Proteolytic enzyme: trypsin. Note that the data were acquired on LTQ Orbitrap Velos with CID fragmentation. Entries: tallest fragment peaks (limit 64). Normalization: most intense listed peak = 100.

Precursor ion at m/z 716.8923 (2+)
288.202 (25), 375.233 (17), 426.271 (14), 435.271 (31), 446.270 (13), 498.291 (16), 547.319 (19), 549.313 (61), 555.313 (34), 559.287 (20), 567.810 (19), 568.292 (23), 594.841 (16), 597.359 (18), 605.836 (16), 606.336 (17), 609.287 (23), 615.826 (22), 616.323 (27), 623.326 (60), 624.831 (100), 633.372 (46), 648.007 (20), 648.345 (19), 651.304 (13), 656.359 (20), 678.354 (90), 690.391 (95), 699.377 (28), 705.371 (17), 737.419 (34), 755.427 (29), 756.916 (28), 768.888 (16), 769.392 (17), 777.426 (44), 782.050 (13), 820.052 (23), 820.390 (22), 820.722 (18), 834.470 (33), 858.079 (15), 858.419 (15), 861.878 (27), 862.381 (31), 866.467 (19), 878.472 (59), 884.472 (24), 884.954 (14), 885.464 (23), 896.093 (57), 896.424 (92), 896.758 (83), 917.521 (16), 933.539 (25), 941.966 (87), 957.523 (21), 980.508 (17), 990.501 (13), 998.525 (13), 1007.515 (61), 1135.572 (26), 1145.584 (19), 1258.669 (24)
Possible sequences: {"ALLQETVENFLR": 0.99}
PTMs: none
Chemical formula: C64H105N17O20
Calculated monoisotopic mass: 1431.7722 Da
Precursor mass error: -1.5 ppm
Matched intensity: 41%
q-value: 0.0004
Precursor neutral mass: 1431.770 Da
Order not shown by the fragments: A1-L2
Labelled peaks: y10++ (624.831); y5 (678.354); y8 (1007.515); y4 (549.313); y7 (878.472); y6 (777.426); b5 (555.313); b7-H2O (737.419); y3 (435.271); b7 (755.427); y10-NH3++ (616.323); y9 (1135.572); y2 (288.202); b11 (1258.669); b8 (884.472); y9++ (568.292); y10-H2O++ (615.826); b6 (656.359); y9-H2O++ (559.287); b8-H2O (866.467); b10 (1145.584); b9-H2O (980.508); b4 (426.271)